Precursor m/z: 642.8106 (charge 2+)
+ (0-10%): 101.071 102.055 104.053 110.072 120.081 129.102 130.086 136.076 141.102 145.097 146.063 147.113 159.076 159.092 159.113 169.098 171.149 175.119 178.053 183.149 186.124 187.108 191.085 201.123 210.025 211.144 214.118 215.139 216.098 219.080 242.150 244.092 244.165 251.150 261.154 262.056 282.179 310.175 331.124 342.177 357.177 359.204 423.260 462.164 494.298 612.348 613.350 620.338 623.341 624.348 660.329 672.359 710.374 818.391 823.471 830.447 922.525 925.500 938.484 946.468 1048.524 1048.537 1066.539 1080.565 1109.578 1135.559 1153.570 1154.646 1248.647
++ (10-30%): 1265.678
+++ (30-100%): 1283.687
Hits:
1) MSQDISEALYK [firm, 99%]
Chemical formula: C55H89N13O20S
Error: -0.1 ppm
Bond coverage: 10 of 10
Order not fixed by the main ion series: none
Peak annotations:
147.113  y1
310.175  y2
423.260  y3
494.298  y4
623.341  y5
710.374  y6
938.484  y8
1066.539  y9
1153.570  y10
219.080  b2
462.164  b4
129.102  y1-H2O
130.086  y1-NH3
1048.537  y9-H2O
1135.559  y10-H2O
191.085  a2
331.124  SQD internal
357.177  QDI internal
101.071  Imm-Q
102.055  Imm-E
104.053  Imm-M
136.076  Imm-Y

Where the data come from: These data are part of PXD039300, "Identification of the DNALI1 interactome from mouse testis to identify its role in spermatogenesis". Source species: Mus musculus. The sample: material: testis; genotype: wild type; treatment: anti-DNALI1 immunoprecipitation; extract: anti-DNALI1 immunoprecipitate; method: Orbitrap Fusion HCD DDA. Protease used: trypsin. Processing: isotope clusters collapsed and converted to charge 1; other peaks left as measured.